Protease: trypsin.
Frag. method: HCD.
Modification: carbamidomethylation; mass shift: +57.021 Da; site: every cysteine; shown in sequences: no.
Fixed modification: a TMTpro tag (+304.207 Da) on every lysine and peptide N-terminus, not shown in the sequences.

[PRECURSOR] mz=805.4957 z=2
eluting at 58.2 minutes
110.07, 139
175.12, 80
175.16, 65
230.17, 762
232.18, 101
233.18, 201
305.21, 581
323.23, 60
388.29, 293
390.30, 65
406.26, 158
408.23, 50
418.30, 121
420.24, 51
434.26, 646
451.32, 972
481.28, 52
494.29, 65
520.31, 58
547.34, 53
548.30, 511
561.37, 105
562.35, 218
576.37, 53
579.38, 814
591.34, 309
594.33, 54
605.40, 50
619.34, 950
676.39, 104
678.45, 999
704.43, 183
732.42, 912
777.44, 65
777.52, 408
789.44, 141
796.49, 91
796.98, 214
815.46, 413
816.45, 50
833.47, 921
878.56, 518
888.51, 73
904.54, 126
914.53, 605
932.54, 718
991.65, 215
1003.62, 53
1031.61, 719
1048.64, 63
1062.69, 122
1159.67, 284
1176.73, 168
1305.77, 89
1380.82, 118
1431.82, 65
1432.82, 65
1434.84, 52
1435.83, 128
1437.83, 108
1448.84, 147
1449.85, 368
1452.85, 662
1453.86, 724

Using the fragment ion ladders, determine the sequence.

The precursor, m/z 805.4957 with charge state 2+, has neutral mass 1608.977 Da.

Reading the y ions from the C-terminus, with water plus a proton (19.018) as the start:
y1 451.32: +432.30 = K(+304.21)
y2 579.38: +128.06 = Q
y3 678.45: +99.07 = V
y4 777.52: +99.07 = V
y5 878.56: +101.04 = T
y6 991.65: +113.09 = L/I
y7 1062.69: +71.04 = A
y8 1176.73: +114.04 = N
What is left from the last y ion to MH+: 433.25 = E with the terminal +304.21

b ladder (N-terminus first), start = proton (1.007):
b1 434.26: +433.25 = E with the terminal +304.21
b2 548.30: +114.04 = N
b3 619.34: +71.04 = A
b4 732.42: +113.08 = L/I
b5 833.47: +101.05 = T
b6 932.54: +99.07 = V
b7 1031.61: +99.07 = V
b8 1159.67: +128.06 = Q
MH+ less water exceeds the last b ion by 432.30, corresponding to K(+304.21)

Result: ENALTVVQK, 1608.970 Da (calculated). Telling L from I takes more than these masses.

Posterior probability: 99%
Fragment matches: 305.21 (tag ion) | 406.26 (a1) | 434.26 (b1) | 451.32 (y1) | 520.31 (a2) | 548.30 (b2) | 561.37 (y2-H2O) | 562.35 (y2-NH3) | 579.38 (y2) | 591.34 (a3) | 619.34 (b3) | 678.45 (y3) | 704.43 (a4) | 732.42 (b4) | 777.52 (y4) | 796.49 (prec-H2O++) | 796.98 (prec-NH3++) | 815.46 (b5-H2O) | 833.47 (b5) | 878.56 (y5) | 904.54 (a6) | 914.53 (b6-H2O) | 932.54 (b6) | 991.65 (y6) | 1003.62 (a7) | 1031.61 (b7) | 1062.69 (y7) | 1159.67 (b8) | 1176.73 (y8)